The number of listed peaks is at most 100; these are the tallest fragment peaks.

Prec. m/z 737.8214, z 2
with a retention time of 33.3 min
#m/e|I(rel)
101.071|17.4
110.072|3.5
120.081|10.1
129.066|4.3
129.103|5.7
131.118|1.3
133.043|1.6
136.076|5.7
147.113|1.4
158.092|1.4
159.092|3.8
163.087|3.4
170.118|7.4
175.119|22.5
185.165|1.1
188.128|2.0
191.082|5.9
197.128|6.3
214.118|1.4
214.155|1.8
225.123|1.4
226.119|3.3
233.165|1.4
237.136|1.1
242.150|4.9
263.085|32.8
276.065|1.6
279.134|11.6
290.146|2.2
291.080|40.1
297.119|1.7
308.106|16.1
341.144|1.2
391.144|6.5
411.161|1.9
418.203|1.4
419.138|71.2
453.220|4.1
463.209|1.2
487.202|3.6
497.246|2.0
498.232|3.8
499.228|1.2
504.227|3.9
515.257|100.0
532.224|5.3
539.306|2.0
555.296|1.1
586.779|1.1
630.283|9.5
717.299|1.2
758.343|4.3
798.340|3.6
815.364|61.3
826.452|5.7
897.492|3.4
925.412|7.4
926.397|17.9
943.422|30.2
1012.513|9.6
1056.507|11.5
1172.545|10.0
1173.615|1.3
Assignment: C[Pyro-carbamidomethyl]FQIQGQDPQDR, leaning, 75%
Neutral mass: 1473.628 Da
Assigned peaks:
175.119	y1
290.146	y2
418.203	y3
515.257	y4
630.283	y5
758.343	y6
815.364	y7
943.422	y8
1056.507	y9
291.080	b2
419.138	b3
532.224	b4
717.299	b6
158.092	y1-17
497.246	y4-18
498.232	y4-17
798.340	y7-17
925.412	y8-18
926.397	y8-17
463.209	y8-18(2+)
263.085	a2
391.144	a3
504.227	a4
214.155	internal-QI-28
226.119	internal-PQ
242.150	internal-QI
341.144	internal-QDP
101.071	Imm-Q
120.081	Imm-F

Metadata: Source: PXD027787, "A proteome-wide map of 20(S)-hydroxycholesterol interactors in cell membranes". The sample analysed here came from Mus musculus. A biotinylated, photoreactive chemoproteomics probe mimicking the osteogenic oxysterol 20(S)-hydroxycholesterol was used to map its protein interactors in membranes of living mouse fibroblasts. Probe pulldowns with competition by 20(S)-hydroxycholesterol and related sterols were quantified by TMT multiplexing or label-free analysis. The sample: strain: NIH3T3; material: cell lysate; extract: biotinylated 20(S)-hydroxycholesterol probe pulldown. The peptides come from proteins digested with trypsin. Dissociation method: HCD.